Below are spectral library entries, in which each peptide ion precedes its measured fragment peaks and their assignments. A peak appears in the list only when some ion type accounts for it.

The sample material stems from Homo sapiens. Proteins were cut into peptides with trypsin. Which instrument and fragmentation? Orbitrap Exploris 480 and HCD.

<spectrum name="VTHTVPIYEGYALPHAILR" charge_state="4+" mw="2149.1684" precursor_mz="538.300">
<x>136.076 175.119 183.149 193.097 197.128 211.144 221.092 235.108 235.119 265.119 288.203 292.129 293.113 305.195 309.174 318.179 332.124 338.183 350.135 353.722 401.287 405.213 410.263 421.172 421.220 439.230 445.782 472.324 520.288 527.314 555.825 609.383 611.341 617.341 620.346 635.352 701.878 706.436 720.441 730.425 748.435 819.520 890.557 911.500 1110.642</x>
<relInt>882 59 72 80 32 35 83 47 37 118 26 267 119 95 67 203 75 37 114 389 28 33 83 80 79 94 110 99 253 73 320 54 102 40 168 116 168 999 27 59 252 137 146 57 56</relInt>
<assignment>"imm. Y" "y_1" "internal PI-CO" "internal GY-CO" "internal VP" "internal PI" "internal GY" "internal YA" "internal PH" "internal YE-CO" "y_2" "internal GYA" "internal YE" "y_5++" "b_6-H2O++" "b_6++" "internal YEG-H2O" "b_3" "internal YEG" "y_6++" "y_3" "internal GYAL" "y_7++" "internal EGYA" "b_4-H2O" "b_4" "y_8++" "y_4" "b_5-H2O" "y_9++" "y_10++" "y_5" "y_11-H2O++" "b_6-H2O" "y_11++" "b_6" "y_12++" "y_6" "a_7" "b_7-H2O" "b_7" "y_7" "y_8" "b_8" "y_10"</assignment>
</spectrum>
ID confidence: probable, 95%